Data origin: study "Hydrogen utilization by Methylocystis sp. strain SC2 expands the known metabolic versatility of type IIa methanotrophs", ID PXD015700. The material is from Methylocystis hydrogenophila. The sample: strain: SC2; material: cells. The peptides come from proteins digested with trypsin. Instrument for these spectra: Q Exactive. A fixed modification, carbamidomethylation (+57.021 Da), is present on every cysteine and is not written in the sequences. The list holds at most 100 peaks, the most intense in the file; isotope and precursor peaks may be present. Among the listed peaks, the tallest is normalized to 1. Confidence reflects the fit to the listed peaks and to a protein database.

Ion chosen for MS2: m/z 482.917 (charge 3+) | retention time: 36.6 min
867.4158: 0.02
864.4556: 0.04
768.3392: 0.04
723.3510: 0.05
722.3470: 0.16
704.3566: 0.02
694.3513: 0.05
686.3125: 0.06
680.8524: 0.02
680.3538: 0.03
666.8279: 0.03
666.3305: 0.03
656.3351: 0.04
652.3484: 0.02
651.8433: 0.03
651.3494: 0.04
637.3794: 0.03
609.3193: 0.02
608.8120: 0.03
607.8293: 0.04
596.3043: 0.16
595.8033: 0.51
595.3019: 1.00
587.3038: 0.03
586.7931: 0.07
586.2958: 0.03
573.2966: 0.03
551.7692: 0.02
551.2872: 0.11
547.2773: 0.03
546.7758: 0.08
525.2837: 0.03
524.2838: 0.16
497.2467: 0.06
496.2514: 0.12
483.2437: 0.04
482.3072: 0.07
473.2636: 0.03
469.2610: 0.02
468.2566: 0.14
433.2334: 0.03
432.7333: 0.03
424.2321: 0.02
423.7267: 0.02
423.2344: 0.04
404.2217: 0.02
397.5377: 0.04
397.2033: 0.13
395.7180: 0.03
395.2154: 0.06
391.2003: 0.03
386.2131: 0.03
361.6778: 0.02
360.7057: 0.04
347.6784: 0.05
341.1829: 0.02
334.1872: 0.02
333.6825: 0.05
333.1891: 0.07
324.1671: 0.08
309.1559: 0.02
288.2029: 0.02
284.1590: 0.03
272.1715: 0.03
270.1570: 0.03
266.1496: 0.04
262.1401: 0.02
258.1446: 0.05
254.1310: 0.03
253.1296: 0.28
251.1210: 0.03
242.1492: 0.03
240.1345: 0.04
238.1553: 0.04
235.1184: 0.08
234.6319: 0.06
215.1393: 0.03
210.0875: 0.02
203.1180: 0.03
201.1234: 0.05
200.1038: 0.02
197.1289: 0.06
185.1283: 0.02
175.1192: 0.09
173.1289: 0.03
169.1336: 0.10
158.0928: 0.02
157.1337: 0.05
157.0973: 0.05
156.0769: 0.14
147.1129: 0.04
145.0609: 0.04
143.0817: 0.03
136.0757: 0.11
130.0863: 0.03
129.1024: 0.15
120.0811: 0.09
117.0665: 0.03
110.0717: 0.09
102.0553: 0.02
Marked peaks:
175.1192	y1 +R
333.1891	y3 +GT
496.2514	y4 +Y
722.3470	y6 +PE
361.6778	y6++
497.2467	y8++ +RD
546.7758	y9++ +V
595.3019	y10++ +P
397.2033	y10+++
651.8433	y11++ +L
680.3538	y12++ +G
145.0609	b2 +SG
258.1446	b3 +L
586.2958	b11++
158.0928	y1-NH3
586.7931	y10-NH3++
240.1345	b3-H2O
117.0665	a2
468.2566	internal PVRD
694.3513	internal PVRDPE
102.0553	imm(E)
136.0757	imm(Y)
397.5377	y10+++ isotope
469.2610	internal PVRD isotope
547.2773	y9++ isotope
595.8033	y10++ isotope
596.3043	y10++ 2nd isotope
652.3484	y11++ isotope
680.8524	y12++ isotope
723.3510	y6 isotope
Best hit: SGLPVRDPEYGTR, confident
Chemical formula: C62H99N19O21; Cleavages seen: 10 of 12